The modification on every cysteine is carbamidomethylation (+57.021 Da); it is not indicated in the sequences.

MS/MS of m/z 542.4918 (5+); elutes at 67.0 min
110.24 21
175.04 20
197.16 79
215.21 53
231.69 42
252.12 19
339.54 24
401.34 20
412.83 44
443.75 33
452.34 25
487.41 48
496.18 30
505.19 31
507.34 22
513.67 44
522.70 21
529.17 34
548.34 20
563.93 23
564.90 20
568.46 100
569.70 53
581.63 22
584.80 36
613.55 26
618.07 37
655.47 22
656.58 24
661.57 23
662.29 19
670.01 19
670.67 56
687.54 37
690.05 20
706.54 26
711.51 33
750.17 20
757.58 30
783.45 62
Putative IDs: {"ELPVHGVQFHPESILSNHGTQILR": "99%"}
Modified residues: none
Molecular formula: C121H190N36O35
Theoretical neutral mass: 2707.4194 Da
Matched intensity: 22%
Stretches of unproven order: E1-V4, H5-E12, S13-N17, G19-T20
Peaks accounted for: 215.21 is a(2); 412.83 is y(7) 2+; 687.54 is y(6); 529.17 is y(4); 757.58 is y(20) 3+; 110.24 is H immonium; 548.34 is a(5); 401.34 is y(3); 175.04 is y(1); 670.01 is y(12) 2+

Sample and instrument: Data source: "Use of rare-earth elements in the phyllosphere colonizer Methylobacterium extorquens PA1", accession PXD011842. The sample originates from Methylorubrum extorquens PA1. Conditions of this sample: strain: PA1; material: bacterial cells. The enzyme used for digestion was trypsin. Recorded with HCD fragmentation (instrument: Orbitrap Fusion). The fragment scans are low resolution (about ±0.5 m/z).